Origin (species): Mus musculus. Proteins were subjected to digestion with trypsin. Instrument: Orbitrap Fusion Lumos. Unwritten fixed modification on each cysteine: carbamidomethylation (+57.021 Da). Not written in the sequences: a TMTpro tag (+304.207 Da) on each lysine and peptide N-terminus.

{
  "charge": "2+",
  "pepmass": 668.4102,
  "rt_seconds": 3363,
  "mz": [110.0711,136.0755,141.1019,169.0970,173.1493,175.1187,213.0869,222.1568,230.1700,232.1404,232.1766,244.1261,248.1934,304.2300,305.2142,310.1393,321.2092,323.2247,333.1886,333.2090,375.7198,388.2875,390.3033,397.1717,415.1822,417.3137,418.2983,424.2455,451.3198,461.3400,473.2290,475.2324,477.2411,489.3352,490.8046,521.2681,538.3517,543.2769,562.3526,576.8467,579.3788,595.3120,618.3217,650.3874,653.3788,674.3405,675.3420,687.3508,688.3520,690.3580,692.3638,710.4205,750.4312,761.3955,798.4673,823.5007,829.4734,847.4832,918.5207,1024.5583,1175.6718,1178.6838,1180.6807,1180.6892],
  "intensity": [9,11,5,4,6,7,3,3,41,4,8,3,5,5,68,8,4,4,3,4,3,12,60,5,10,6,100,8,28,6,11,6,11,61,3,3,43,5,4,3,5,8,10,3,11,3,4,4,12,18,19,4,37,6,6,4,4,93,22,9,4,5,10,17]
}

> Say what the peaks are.
451.32 [y1 +K], 538.35 [y2 +S], 653.38 [y3 +D], 750.43 [y4 +P], 375.72 [y4++], 847.48 [y5 +P], 424.25 [y5++], 918.52 [y6 +A], 418.30 [b1 +I], 489.34 [b2 +A], 798.47 [b5 +PPD], 829.47 [y5-H2O], 390.30 [a1], 461.34 [a2], 141.10 [int. AP-CO], 169.10 [int. AP], 213.09 [int. PD], 310.14 [int. PPD], 397.17 [int. PPDS], 305.21 [whole tag]

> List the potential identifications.
IAPPDSK
Confidence: 0.99
Not ruled out: none

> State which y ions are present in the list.
y1, y2, y3, y4, y5 and y6.